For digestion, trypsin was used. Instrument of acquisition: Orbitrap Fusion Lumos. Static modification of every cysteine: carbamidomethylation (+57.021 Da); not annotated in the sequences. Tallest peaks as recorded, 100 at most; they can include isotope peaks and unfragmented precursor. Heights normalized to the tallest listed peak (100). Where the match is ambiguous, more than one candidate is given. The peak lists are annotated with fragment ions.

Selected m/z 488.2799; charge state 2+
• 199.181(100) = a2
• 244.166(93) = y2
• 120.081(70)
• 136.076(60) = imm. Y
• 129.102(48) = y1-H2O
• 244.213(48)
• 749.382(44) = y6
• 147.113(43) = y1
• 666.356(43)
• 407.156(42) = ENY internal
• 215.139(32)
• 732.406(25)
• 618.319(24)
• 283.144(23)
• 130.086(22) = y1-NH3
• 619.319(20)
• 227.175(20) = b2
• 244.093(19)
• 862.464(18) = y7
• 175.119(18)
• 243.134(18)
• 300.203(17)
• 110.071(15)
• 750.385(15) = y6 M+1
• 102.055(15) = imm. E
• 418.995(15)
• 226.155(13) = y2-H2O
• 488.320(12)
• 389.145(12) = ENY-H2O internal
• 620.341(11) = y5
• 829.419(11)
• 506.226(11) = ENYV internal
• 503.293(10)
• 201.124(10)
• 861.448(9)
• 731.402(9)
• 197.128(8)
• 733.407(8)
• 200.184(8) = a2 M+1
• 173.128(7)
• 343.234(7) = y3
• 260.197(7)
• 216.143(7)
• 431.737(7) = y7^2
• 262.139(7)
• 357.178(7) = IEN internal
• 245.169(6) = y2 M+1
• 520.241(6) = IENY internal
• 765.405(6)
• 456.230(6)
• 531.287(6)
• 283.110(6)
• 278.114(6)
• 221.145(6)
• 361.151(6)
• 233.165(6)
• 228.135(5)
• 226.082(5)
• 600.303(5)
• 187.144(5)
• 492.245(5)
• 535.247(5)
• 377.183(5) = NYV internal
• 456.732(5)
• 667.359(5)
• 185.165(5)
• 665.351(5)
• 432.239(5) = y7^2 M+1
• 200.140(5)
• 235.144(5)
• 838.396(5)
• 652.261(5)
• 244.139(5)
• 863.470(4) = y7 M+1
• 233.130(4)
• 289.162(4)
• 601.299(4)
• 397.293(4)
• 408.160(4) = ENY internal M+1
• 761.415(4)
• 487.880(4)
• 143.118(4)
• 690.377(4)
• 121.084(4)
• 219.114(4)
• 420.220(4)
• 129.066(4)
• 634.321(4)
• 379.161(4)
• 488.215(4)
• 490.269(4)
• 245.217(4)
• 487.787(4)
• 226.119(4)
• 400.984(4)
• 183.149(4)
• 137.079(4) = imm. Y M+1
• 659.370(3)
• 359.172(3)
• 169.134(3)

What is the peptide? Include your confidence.
- LIENYVPK | confident

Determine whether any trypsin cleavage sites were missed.
Missed cleavages: none.